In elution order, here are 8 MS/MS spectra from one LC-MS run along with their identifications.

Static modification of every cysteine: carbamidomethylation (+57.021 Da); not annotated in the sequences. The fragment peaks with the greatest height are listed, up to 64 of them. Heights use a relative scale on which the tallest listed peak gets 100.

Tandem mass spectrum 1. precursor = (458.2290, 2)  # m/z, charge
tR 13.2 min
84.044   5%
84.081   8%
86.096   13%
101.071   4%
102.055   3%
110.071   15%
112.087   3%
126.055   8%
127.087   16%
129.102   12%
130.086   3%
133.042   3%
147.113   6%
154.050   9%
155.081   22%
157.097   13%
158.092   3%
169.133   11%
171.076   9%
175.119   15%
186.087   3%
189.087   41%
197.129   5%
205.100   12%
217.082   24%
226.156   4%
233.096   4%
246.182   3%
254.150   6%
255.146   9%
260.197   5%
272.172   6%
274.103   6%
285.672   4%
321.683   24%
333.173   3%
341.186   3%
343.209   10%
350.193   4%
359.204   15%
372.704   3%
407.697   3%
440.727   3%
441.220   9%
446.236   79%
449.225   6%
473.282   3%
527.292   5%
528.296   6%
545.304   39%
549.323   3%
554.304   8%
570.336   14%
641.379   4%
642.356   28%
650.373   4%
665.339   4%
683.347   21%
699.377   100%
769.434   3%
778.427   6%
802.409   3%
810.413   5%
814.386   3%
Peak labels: 84.044 = imm E-H2O | 102.055 = imm E | 112.087 = imm R-NH3 | 127.087 = int GP-CO | 155.081 = int GP | 158.092 = y1-NH3 | 169.133 = int PV-CO | 175.119 = y1 | 189.087 = a2 | 197.129 = int PV | 217.082 = b2 | 254.150 = int GPV | 255.146 = y2-NH3 | 272.172 = y2 | 274.103 = b3 | 321.683 = y6²⁺ | 341.186 = y7-H2O²⁺ | 350.193 = y7²⁺ | 359.204 = y3 | 446.236 = y4 | 449.225 = precursor-H2O²⁺ | 527.292 = y5-H2O | 545.304 = y5 | 642.356 = y6 | 699.377 = y7 | 810.413 = y8-H2O
Best candidate: SEGPVSSPR (confidence 0.99)

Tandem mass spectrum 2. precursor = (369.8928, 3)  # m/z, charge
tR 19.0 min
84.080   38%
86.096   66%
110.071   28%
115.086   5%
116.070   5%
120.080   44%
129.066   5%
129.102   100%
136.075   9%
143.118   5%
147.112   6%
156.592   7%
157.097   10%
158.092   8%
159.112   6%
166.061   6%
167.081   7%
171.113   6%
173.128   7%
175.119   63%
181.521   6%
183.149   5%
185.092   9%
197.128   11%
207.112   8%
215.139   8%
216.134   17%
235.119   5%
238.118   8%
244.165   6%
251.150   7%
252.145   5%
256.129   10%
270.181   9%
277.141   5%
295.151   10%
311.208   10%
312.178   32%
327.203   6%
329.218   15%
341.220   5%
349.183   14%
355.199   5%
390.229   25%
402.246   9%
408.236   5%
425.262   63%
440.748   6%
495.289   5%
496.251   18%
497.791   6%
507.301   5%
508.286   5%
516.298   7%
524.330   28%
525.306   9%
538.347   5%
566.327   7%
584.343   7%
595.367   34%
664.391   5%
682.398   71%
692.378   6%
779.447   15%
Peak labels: 84.080 = imm K-NH3 | 86.096 = imm L/I | 110.071 = imm H | 143.118 = int AV-CO | 156.592 = y2²⁺ | 157.097 = int PS-CO | 158.092 = y1-NH3 | 167.081 = int PS-H2O | 171.113 = int AV | 175.119 = y1 | 185.092 = int PS | 216.134 = b2 | 238.118 = int PSA-H2O | 251.150 = int LH | 256.129 = int PSA | 295.151 = y2-NH3 | 311.208 = b3-H2O | 312.178 = y2 | 329.218 = b3 | 355.199 = int PSAV | 390.229 = y7²⁺ | 408.236 = y3-NH3 | 425.262 = y3 | 495.289 = b5-H2O | 507.301 = y4-NH3 | 524.330 = y4 | 566.327 = b6-H2O | 584.343 = b6 | 595.367 = y5 | 664.391 = y6-H2O | 682.398 = y6 | 779.447 = y7
Best candidate: SKLPSAVLHR (confidence 0.99)

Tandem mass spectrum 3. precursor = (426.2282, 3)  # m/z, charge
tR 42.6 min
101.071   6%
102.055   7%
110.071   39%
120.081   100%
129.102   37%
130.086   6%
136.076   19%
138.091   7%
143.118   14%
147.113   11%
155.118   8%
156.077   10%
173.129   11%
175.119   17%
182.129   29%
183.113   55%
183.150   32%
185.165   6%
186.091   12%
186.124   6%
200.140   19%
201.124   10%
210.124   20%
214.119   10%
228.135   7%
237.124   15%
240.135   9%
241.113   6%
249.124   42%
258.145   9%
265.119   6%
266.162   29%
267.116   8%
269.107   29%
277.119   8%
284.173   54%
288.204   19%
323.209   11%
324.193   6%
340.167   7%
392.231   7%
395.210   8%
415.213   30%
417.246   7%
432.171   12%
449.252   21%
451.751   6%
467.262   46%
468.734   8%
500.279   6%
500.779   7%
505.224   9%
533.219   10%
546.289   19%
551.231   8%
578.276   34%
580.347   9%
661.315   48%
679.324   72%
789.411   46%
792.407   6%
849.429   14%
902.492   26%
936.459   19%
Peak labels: 101.071 = a1 | 110.071 = imm H | 129.102 = y1-H2O | 130.086 = y1-NH3 | 136.076 = imm Y | 147.113 = y1 | 200.140 = a2 | 210.124 = b2-H2O | 228.135 = b2 | 240.135 = int LSG-H2O | 258.145 = int LSG | 266.162 = y2-H2O | 284.173 = y2 | 323.209 = b3-H2O | 324.193 = b3-NH3 | 340.167 = y5²⁺ | 415.213 = y3 | 432.171 = int YMH | 467.262 = b5-H2O | 468.734 = y8²⁺ | 533.219 = int TYMH | 578.276 = y4 | 580.347 = b6-H2O | 661.315 = y5-H2O | 679.324 = y5 | 792.407 = y6 | 849.429 = y7 | 936.459 = y8
Best candidate: QVLSGITYMHK (confidence 0.99)
Further peaks fit a co-eluting peptide: FEPLKDEELR, 3+, precursor 425.89. Ions: 175.119 = y1 | 277.119 = b2 | 288.204 = y2 | 417.246 = y3 | 546.289 = y4 | 789.411 = y6 | 902.492 = y7

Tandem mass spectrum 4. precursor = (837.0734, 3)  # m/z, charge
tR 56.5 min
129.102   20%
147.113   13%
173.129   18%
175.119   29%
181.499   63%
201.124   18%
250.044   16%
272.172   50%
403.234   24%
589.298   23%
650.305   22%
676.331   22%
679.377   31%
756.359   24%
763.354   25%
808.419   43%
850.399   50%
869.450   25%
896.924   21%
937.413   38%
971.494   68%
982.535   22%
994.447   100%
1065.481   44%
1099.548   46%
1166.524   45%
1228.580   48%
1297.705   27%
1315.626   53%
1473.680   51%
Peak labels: 173.129 = int SL-CO | 175.119 = y1 | 201.124 = int SL | 272.172 = y2 | 589.298 = y5 | 676.331 = y6 | 763.354 = y7 | 850.399 = y8 | 896.924 = y19-H2O²⁺ | 937.413 = y9 | 982.535 = b11-H2O | 994.447 = y10 | 1065.481 = y11 | 1166.524 = y12
Best candidate: ASAPSVVSLTSSNAATAGSSSSSTEPR (confidence 0.90)

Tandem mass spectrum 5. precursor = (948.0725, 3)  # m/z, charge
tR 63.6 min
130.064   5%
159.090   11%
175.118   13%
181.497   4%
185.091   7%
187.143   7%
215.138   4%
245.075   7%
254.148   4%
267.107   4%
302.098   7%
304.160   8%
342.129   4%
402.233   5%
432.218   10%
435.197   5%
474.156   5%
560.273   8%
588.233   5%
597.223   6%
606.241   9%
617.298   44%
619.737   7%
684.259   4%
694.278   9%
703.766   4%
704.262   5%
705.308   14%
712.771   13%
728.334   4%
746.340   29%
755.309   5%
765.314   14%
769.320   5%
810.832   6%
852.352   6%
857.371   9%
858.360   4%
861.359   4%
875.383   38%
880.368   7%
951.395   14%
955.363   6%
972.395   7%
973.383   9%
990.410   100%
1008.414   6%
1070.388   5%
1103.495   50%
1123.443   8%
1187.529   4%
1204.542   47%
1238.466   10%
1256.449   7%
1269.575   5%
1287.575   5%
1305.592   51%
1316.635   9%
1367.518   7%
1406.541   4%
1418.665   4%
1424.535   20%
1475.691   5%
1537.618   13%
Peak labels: 159.090 = imm W | 175.118 = y1 | 187.143 = int LT-CO | 215.138 = int LT | 245.075 = int DE | 267.107 = int HE | 302.098 = int DEG | 304.160 = y2 | 432.218 = y3 | 435.197 = b4 | 560.273 = y4 | 617.298 = y5 | 619.737 = b11²⁺ | 684.259 = b12²⁺ | 694.278 = int PHETND | 703.766 = b13-H2O²⁺ | 704.262 = b13-NH3²⁺ | 712.771 = b13²⁺ | 728.334 = y6-H2O | 746.340 = y6 | 765.314 = b7 | 810.832 = b15-H2O²⁺ | 857.371 = y7-H2O | 858.360 = y7-NH3 | 861.359 = b16-H2O²⁺ | 875.383 = y7 | 951.395 = b8 | 972.395 = y8-H2O | 973.383 = y8-NH3 | 990.410 = y8 | 1008.414 = b9 | 1103.495 = y9 | 1123.443 = b10 | 1204.542 = y10 | 1238.466 = b11 | 1287.575 = y11-H2O | 1305.592 = y11 | 1367.518 = b12 | 1418.665 = y12 | 1424.535 = b13 | 1475.691 = y13 | 1537.618 = b14
Best candidate: APHETNDWGDDEGLTTLDEEGQQER (confidence 0.99)

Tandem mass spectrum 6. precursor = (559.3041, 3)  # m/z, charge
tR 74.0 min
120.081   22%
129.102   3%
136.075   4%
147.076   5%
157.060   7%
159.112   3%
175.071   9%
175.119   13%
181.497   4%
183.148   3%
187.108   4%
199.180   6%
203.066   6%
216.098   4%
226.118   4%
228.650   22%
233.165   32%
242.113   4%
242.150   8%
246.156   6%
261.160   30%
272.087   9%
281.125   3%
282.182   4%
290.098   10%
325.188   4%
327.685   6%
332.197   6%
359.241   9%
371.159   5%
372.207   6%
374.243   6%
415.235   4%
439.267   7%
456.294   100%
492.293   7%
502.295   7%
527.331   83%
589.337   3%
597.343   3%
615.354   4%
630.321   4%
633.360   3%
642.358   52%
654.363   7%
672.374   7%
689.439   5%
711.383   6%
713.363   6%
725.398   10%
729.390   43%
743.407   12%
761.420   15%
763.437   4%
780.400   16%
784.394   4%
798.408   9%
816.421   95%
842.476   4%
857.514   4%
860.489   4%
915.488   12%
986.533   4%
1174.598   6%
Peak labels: 120.081 = imm F | 147.076 = int SS-CO | 157.060 = int SS-H2O | 159.112 = int VS-CO | 175.071 = int SS | 175.119 = y1 | 187.108 = int VS | 203.066 = int SD | 216.098 = int QS | 228.650 = y4²⁺ | 233.165 = a2 | 242.150 = int IQ | 246.156 = y2 | 261.160 = b2 | 272.087 = int SSD-H2O | 282.182 = int APL | 290.098 = int SSD | 359.241 = y3 | 371.159 = int SDAP | 374.243 = b3 | 439.267 = y4-NH3 | 456.294 = y4 | 527.331 = y5 | 589.337 = b5 | 642.358 = y6 | 672.374 = b6-H2O | 711.383 = y7-H2O | 729.390 = y7 | 743.407 = b7-H2O | 761.420 = b7 | 798.408 = y8-H2O | 816.421 = y8 | 842.476 = b8-H2O | 860.489 = b8 | 915.488 = y9 | 986.533 = y10 | 1174.598 = y12
Best candidate: FLIQSTAVSSDAPLAR (confidence 0.99)

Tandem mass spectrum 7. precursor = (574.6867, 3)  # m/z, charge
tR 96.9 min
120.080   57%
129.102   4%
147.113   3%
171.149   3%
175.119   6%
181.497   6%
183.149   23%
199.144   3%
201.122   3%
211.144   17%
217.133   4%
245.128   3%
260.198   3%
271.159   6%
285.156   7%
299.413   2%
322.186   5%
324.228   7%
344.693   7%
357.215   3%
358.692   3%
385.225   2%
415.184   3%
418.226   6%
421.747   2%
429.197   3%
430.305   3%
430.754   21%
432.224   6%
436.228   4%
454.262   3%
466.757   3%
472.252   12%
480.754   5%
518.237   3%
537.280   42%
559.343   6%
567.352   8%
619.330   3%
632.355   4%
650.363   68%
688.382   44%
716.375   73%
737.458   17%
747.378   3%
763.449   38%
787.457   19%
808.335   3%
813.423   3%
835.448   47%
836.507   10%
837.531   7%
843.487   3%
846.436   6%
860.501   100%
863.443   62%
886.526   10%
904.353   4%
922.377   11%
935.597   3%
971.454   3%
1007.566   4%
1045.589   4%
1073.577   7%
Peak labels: 129.102 = y1-H2O | 147.113 = y1 | 260.198 = y2 | 344.693 = y6²⁺ | 385.225 = y7-H2O²⁺ | 430.305 = y4 | 454.262 = b4 | 559.343 = y5 | 567.352 = b5 | 688.382 = y6 | 737.458 = b7 | 787.457 = y7 | 886.526 = y8 | 935.597 = b9
Best candidate: KDPLILGVVVEEGILK (confidence 0.90)
Further peaks fit a co-eluting peptide: LRDSPFFPLLTNFR, 3+, precursor 574.98. Ions: 175.119 = y1 | 322.186 = y2 | 436.228 = y3 | 472.252 = b4 | 537.280 = y4 | 650.363 = y5 | 716.375 = b6 | 763.449 = y6 | 860.501 = y7 | 863.443 = b7 | 1007.566 = y8 | 1073.577 = b9

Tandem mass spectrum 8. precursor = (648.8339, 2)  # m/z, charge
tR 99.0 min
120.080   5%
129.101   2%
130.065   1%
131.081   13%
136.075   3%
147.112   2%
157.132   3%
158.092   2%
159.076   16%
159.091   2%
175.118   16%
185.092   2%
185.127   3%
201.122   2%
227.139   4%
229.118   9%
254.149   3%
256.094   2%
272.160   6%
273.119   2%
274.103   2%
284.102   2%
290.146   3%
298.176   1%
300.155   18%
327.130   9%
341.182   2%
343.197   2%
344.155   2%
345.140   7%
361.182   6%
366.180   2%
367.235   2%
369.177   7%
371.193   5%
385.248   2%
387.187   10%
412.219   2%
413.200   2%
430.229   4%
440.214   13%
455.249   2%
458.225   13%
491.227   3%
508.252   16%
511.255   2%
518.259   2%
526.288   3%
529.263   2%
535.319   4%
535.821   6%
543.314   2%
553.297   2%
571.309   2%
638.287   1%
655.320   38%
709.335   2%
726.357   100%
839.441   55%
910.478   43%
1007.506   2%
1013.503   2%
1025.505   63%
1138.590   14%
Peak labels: 120.080 = imm F | 131.081 = a2 | 157.132 = int AL-CO | 158.092 = y1-NH3 | 159.076 = b2 | 175.118 = y1 | 185.127 = int AL | 201.122 = int LD-CO | 229.118 = int LD | 254.149 = b3-H2O | 272.160 = b3 | 273.119 = y2-NH3 | 290.146 = y2 | 300.155 = int ALD | 344.155 = y3-NH3 | 361.182 = y3 | 366.180 = int AFF | 369.177 = b4-H2O | 371.193 = int ALDA | 387.187 = b4 | 430.229 = a5 | 440.214 = b5-H2O | 458.225 = b5 | 491.227 = y4-NH3 | 508.252 = y4 | 543.314 = a6 | 553.297 = b6-H2O | 571.309 = b6 | 638.287 = y5-NH3 | 655.320 = y5 | 709.335 = y6-NH3 | 726.357 = y6 | 839.441 = y7 | 910.478 = y8 | 1025.505 = y9 | 1138.590 = y10
Best candidate: SALDAIAFFADR (confidence 0.99)

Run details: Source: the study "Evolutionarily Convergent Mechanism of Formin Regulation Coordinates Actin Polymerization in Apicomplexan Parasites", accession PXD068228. Derived from Toxoplasma gondii ME49. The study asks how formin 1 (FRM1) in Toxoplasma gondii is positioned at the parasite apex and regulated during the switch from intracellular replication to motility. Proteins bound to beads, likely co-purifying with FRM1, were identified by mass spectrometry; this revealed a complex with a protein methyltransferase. Bead-bound proteins boiled in reducing buffer, partly separated on 12% Bis-Tris gel, Coomassie-stained, excised, reduced, alkylated, trypsin-digested in gel; 2 h C18 nanoLC on Orbitrap Eclipse, data-dependent HCD MS2. Conditions of this sample: strain: ME49; extract: in-gel tryptic digest. Protease: trypsin. Data were collected on Orbitrap Eclipse.